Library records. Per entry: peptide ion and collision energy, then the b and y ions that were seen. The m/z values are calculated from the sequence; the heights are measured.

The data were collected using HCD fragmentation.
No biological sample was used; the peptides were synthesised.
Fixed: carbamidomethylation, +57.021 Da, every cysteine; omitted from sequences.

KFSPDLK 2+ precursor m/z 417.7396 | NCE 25
147.113|22 y1
260.197|100 y2
276.171|7 b2
363.203|5 b3
375.224|2 y3
472.277|13 y4
559.309|35 y5
575.282|64 b5
688.366|11 b6
706.377|60 y6

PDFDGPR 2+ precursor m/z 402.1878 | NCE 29
175.119|8 y1
213.087|38 b2
272.172|3 y2
329.193|100 y3
360.155|3 b3
444.220|16 y4
475.182|4 b4
591.289|61 y5
706.315|97 y6

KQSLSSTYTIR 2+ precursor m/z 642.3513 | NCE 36
175.119|14 y1
257.161|7 b2
288.203|3 y2
344.193|4 b3
389.251|4 y3
552.314|4 y4
653.362|7 y5
740.394|15 y6
827.426|40 y7
940.510|20 y8
1027.542|100 y9
1155.600|35 y10

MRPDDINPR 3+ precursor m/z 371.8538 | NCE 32
136.589|3 y2^2
175.119|48 y1
272.172|63 y2
288.149|17 b2
308.131|2 b5^2
386.215|45 y3
491.757|3 y8^2
499.299|7 y4
500.229|18 b4
614.326|3 y5
615.255|100 b5
728.340|5 b6

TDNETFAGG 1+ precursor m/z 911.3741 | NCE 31
204.098|28 y3
331.125|80 b3
460.167|100 b4
561.215|62 b5
708.284|53 b6
779.321|45 b7

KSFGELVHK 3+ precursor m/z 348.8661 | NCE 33
142.589|3 y2^2
147.113|16 y1
192.124|4 y3^2
216.134|5 b2
248.666|4 y4^2
284.172|100 y2
341.698|2 y6^2
363.203|6 b3
383.240|34 y3
415.232|3 y7^2
420.224|13 b4
496.324|18 y4
549.267|12 b5
625.367|5 y5
662.351|3 b6
682.388|27 y6
829.457|1 y7

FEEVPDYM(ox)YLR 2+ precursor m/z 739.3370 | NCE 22
277.118|22 b2
406.161|40 b3
487.226|12 y7^2
505.229|29 b4
536.760|3 y8^2
761.365|3 y5
876.392|2 y6
973.445|100 y7
1072.513|7 y8
1201.556|10 y9

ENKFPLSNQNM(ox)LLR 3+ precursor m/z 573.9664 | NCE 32
175.119|72 y1
244.093|7 b2
274.665|3 y4^2
288.203|58 y2
308.658|6 b5^2
331.686|3 y5^2
372.188|14 b3
395.716|7 y6^2
401.287|54 y3
452.737|7 y7^2
496.253|4 y8^2
519.256|61 b4
529.767|3 b9^2
548.323|54 y4
552.795|6 y9^2
601.322|30 y10^2
616.309|17 b5
662.365|100 y5
674.856|7 y11^2
729.393|10 b6
738.903|9 y12^2
773.390|26 b13^2
790.424|45 y6
795.925|6 y13^2
816.425|7 b7
904.467|29 y7
930.468|9 b8
991.499|43 y8
1104.583|6 y9
1201.636|7 y10

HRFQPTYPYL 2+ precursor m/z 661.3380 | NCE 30
132.102|3 y1
294.167|5 b2
295.165|19 y2
384.201|15 b6^2
392.218|69 y3
441.236|2 b3
465.733|28 b7^2
514.259|22 b8^2
555.281|9 y4
569.294|27 b4
595.791|6 b9^2
753.382|4 y6
767.395|13 b6
930.458|100 b7
1190.574|4 b9

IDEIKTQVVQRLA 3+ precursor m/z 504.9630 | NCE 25
229.118|17 b2
293.687|2 y5^2
358.161|4 b3
359.240|3 y3
414.727|2 b7^2
464.261|1 b8^2
487.299|11 y4
521.822|10 y9^2
578.364|15 y10^2
586.367|12 y5
599.340|2 b5
642.885|42 y11^2
655.875|4 b11^2
685.436|4 y6
700.388|100 b6
813.494|2 y7
828.446|3 b7
914.542|5 y8
927.515|2 b8